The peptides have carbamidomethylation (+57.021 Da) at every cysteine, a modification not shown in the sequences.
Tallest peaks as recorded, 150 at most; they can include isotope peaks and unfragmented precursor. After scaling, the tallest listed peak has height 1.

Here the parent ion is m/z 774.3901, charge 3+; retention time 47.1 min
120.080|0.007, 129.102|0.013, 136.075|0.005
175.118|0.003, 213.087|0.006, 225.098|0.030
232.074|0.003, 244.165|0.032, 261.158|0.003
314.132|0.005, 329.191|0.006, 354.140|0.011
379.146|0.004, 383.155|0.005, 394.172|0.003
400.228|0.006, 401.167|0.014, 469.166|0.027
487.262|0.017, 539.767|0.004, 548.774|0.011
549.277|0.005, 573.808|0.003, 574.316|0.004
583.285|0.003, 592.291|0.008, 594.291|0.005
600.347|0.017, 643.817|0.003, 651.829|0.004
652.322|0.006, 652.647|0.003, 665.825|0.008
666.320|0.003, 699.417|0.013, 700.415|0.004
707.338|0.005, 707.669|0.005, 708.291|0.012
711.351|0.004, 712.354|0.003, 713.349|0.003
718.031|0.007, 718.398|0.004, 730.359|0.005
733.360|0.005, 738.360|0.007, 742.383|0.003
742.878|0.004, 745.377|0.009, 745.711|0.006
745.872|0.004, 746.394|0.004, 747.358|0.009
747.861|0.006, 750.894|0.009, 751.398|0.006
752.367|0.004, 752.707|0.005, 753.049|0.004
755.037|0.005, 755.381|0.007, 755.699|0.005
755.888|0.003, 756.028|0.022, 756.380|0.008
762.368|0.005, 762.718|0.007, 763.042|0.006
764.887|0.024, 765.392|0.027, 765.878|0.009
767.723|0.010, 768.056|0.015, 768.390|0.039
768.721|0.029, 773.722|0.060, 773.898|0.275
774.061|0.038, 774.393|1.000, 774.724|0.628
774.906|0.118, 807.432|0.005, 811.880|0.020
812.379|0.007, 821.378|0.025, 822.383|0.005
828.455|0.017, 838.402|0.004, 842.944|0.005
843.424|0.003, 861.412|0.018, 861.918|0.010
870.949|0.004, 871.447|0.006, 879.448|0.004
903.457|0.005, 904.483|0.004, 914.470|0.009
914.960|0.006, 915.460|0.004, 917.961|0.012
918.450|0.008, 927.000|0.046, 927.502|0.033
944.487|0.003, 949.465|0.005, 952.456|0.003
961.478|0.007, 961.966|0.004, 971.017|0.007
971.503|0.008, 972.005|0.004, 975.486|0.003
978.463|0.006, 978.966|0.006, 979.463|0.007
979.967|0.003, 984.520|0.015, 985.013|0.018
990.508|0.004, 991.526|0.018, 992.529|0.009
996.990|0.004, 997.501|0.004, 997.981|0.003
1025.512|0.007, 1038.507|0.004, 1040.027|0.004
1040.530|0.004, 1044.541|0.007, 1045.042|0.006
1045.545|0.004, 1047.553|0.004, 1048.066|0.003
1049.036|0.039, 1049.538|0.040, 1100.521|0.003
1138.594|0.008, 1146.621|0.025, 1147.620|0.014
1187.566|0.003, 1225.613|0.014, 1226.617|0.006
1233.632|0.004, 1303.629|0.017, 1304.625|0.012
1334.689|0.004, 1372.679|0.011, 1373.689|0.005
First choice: SHEDPAALKFSFYEVISAGPR
ID confidence: 99%
PTMs: none; Explained intensity: 69%
Peak assignments: 175.118 -> y1, 329.191 -> y3, 400.228 -> y4, 487.262 -> y5, 600.347 -> y6, 699.417 -> y7, 828.455 -> y8, 991.526 -> y9, 1138.594 -> y10, 1225.613 -> y11, 1372.679 -> y12, 750.894 -> y13²⁺, 807.432 -> y14²⁺, 842.944 -> y15²⁺, 927.000 -> y17²⁺, 984.520 -> y18²⁺, 1049.036 -> y19²⁺, 745.377 -> y20³⁺, 225.098 -> b2, 354.140 -> b3, 469.166 -> b4, 708.291 -> b7, 821.378 -> b8, 949.465 -> b9, 548.774 -> b10²⁺, 592.291 -> b11²⁺, 665.825 -> b12²⁺, 747.358 -> b13²⁺, 811.880 -> b14²⁺, 861.412 -> b15²⁺, 917.961 -> b16²⁺, 961.478 -> b17²⁺, 996.990 -> b18²⁺, 1025.512 -> b19²⁺, 742.383 -> y13-NH3²⁺, 1040.027 -> y19-H2O²⁺, 539.767 -> b10-H2O²⁺, 583.285 -> b11-H2O²⁺, 738.360 -> b13-H2O²⁺, 952.456 -> b17-H2O²⁺, 768.390 -> precursor-H2O³⁺, 774.393 -> precursor³⁺, 213.087 -> int. DP, 120.080 -> imm. F, 136.075 -> imm. Y, 549.277 -> b10²⁺+i, 700.415 -> y7+i, 742.878 -> y13-NH3²⁺+i, 745.711 -> y20³⁺+i, 747.861 -> b13²⁺+i, 751.398 -> y13²⁺+i, 768.721 -> precursor-H2O³⁺+i, 774.724 -> precursor³⁺+i, 812.379 -> b14²⁺+i, 822.383 -> b8+i, 861.918 -> b15²⁺+i, 927.502 -> y17²⁺+i, 985.013 -> y18²⁺+i, 992.529 -> y9+i, 1040.530 -> y19-H2O²⁺+i, 1049.538 -> y19²⁺+i, 1226.617 -> y11+i, 1373.689 -> y12+i

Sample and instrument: Precursor fragmentation: HCD. Origin: chemical peptide synthesis.